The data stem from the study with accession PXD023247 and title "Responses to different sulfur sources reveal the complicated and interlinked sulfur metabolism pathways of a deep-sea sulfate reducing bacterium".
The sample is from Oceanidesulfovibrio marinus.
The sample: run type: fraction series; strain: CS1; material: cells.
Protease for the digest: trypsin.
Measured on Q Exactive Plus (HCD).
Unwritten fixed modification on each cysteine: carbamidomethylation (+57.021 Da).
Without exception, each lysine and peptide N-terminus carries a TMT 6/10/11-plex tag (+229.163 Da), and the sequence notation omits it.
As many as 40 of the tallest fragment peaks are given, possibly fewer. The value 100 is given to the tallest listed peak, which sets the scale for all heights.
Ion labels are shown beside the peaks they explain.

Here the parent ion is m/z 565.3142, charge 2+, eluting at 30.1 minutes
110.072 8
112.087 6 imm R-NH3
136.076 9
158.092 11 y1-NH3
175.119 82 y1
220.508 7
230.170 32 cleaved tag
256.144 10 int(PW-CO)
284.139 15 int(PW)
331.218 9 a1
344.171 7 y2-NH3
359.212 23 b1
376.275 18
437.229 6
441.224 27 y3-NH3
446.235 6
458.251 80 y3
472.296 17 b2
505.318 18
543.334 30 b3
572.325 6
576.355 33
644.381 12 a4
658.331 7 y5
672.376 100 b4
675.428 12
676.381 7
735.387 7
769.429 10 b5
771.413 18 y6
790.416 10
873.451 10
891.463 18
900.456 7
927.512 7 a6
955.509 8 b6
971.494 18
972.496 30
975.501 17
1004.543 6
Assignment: ELAEPWR - confident, 99%
Modifications: only the fixed ones; Molecular formula: C49[13C]4H81N12[15N]O14; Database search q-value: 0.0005; From protein: Elongation factor G (fusA, A0A6P1ZMF2); Location: 209-215; Precursor neutral mass: 1128.614 Da